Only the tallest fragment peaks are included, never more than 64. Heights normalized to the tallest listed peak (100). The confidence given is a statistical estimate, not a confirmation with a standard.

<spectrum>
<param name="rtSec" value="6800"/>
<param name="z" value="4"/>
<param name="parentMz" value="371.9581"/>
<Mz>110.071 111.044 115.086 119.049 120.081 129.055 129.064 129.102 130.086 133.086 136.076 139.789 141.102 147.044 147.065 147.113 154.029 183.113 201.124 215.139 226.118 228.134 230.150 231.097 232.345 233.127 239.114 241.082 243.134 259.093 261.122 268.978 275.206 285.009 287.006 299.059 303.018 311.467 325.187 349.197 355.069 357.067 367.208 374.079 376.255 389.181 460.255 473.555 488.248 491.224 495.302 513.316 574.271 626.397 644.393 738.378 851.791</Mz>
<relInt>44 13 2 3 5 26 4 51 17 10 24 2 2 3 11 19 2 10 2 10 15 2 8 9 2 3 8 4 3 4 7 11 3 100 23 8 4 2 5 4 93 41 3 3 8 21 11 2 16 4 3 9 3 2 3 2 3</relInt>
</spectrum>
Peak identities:
  129.10 y1-H2O
  110.07 Imm-H
  136.08 Imm-Y
  389.18 b3
  147.11 y1
  130.09 y1-NH3
  488.25 b4
  460.26 a4
  513.32 y4
  376.26 y3
  261.12 b2
  325.19 internal PQV
  349.20 internal HTK-H2O
  275.21 y2
  233.13 a2
  367.21 internal HTK
  495.30 y4-H2O
  626.40 y5
Rank 1: YPQVLEEIHTKK
Confidence in the match: 99%
Elemental formula: C68H109N17O20 | Calculated mass: 1483.8035 Da | Share of listed intensity explained: 35% | Protein's organism: Helicobacter pylori | Order taken from the database: Y1-P2, L5-E7

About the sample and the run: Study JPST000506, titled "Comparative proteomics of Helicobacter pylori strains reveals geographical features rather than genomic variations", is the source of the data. Experimental condition: organism: Helicobacter pylori. Digest: trypsin.